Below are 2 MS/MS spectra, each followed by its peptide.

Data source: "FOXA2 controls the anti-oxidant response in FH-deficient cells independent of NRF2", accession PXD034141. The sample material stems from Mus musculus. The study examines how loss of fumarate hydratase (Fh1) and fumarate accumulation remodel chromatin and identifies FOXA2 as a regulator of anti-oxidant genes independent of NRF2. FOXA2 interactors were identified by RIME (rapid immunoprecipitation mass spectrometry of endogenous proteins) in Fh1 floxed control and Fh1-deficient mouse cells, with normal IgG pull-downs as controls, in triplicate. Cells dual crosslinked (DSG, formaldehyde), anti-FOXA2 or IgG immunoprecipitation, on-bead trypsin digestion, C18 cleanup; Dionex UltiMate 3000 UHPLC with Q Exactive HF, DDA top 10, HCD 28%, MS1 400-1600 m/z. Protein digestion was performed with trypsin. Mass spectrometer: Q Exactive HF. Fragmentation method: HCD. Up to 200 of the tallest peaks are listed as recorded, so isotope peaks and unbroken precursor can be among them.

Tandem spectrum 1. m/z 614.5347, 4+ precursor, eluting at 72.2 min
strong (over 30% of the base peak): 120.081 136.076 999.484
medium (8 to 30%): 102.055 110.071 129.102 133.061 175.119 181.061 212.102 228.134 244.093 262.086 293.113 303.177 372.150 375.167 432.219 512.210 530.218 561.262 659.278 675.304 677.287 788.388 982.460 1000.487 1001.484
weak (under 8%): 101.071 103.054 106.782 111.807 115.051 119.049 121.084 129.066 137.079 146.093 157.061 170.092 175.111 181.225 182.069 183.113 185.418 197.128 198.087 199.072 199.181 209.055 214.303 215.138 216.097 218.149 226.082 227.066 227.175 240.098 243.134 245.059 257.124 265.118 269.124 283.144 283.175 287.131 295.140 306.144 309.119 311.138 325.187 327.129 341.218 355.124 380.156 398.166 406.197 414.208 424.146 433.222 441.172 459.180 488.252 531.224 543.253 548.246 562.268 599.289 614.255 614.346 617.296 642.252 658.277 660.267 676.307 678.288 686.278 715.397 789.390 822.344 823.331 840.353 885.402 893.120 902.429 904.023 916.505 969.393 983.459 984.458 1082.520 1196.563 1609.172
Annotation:
175.119: y(1) +R
303.177: y(2) +Q
432.219: y(3) +E
561.262: y(4) +E
675.304: y(5) +N
788.388: y(6) +L
902.429: y(7) +N
999.484: y(8) +P
244.093: b(2) +DQ
372.150: b(3) +Q
459.180: b(4) +S
530.218: b(5) +A
677.287: b(6) +F
840.353: b(7) +Y
969.393: b(8) +E
414.208: y(3)-H2O
543.253: y(4)-H2O
658.277: y(5)-NH3
885.402: y(7)-NH3
982.460: y(8)-NH3
1082.520: y(9)-CH4SO
1196.563: y(10)-CH4SO
226.082: b(2)-H2O
227.066: b(2)-NH3
355.124: b(3)-NH3
441.172: b(4)-H2O
512.210: b(5)-H2O
659.278: b(6)-H2O
660.267: b(6)-NH3
822.344: b(7)-H2O
823.331: b(7)-NH3
216.097: a(2)
199.181: internal IL-CO
212.102: internal PN
215.138: internal EI-CO
227.175: internal IL
228.134: internal LN
243.134: internal EI
257.124: internal QQ
262.086: internal NM[+15.9949]
265.118: internal YE-CO
283.144: internal FY-CO
293.113: internal YE
306.144: internal SAF
311.138: internal FY
325.187: internal PNL
341.218: internal ILN
375.167: internal LNM[+15.9949]
406.197: internal YEI
488.252: internal ILNM[+15.9949]
101.071: Q immonium
102.055: E immonium
120.081: F immonium
136.076: Y immonium
121.084: F immonium isotope
137.079: Y immonium isotope
433.222: y(3) isotope
531.224: b(5) isotope
562.268: y(4) isotope
676.307: y(5) isotope
678.288: b(6) isotope
789.390: y(6) isotope
983.459: y(8)-NH3 isotope
984.458: y(8)-NH3 2nd isotope
1000.487: y(8) isotope
1001.484: y(8) 2nd isotope
Match: DQQSAFYEILNM[+15.9949]PNLNEEQR [high, 99%]

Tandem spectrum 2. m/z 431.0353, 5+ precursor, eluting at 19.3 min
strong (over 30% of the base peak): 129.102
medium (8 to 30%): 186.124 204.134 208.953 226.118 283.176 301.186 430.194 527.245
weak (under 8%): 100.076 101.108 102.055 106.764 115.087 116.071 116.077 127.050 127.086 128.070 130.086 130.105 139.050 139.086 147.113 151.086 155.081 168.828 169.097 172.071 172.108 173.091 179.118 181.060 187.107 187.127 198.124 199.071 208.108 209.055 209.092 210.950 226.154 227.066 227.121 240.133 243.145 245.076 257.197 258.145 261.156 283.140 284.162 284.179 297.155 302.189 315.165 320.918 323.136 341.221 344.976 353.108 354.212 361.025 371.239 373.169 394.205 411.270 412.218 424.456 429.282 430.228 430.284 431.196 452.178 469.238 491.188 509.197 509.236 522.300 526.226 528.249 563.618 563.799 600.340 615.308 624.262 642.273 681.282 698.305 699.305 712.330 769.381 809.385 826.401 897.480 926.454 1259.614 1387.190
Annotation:
147.113: y(1) +K
204.134: y(2) +G
301.186: y(3) +P
429.282: y(4) +K
522.300: y(9)++
226.154: b(2) +KP
283.176: b(3) +G
411.270: b(4) +K
826.401: b(8)
129.102: y(1)-H2O
130.086: y(1)-NH3
186.124: y(2)-H2O
187.107: y(2)-NH3
284.162: y(3)-NH3
897.480: y(8)-H2O
809.385: b(8)-NH3
469.238: b(9)-NH3++
101.108: a(1)
297.155: internal GKE-H2O
315.165: internal GKE
371.239: internal NKK
373.169: internal KED
412.218: internal PGKE
430.194: internal GKED
527.245: internal PGKED
102.055: E immonium
130.105: y(1)-H2O isotope
187.127: y(2)-H2O isotope
284.179: b(3) isotope
302.189: y(3) isotope
431.196: internal GKED isotope
528.249: internal PGKED isotope
Match: KPGKEDGNKPGKEDNKKPGK [fairly high, 90%]